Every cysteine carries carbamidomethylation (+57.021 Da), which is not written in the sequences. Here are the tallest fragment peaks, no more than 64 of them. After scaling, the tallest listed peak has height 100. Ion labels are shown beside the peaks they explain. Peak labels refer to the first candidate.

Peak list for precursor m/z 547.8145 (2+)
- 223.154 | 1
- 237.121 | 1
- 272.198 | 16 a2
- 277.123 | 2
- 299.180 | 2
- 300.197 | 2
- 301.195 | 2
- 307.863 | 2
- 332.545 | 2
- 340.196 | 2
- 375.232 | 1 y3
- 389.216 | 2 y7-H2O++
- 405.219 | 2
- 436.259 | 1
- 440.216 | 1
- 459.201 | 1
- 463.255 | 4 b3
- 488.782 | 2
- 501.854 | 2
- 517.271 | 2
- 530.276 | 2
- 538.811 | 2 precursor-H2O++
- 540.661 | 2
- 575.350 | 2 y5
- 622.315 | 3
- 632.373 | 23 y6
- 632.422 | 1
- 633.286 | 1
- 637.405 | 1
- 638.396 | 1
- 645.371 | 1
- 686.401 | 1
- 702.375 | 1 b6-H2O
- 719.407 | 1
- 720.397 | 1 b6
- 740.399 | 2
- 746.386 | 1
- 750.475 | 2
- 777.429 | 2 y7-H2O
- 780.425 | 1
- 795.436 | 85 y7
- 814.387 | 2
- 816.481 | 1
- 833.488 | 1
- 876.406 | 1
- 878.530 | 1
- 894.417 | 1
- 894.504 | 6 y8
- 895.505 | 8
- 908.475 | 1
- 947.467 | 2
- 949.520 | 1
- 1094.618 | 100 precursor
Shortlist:
1. K(lac)VYGTVLSR | 0.75
2. other | 0.25

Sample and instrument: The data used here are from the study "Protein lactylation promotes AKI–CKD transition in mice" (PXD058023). The analysed material came from Mus musculus. Digestion enzyme: trypsin. Instrument of acquisition: timsTOF Pro. Processing: isotope clusters collapsed and converted to charge 1; other peaks left as measured.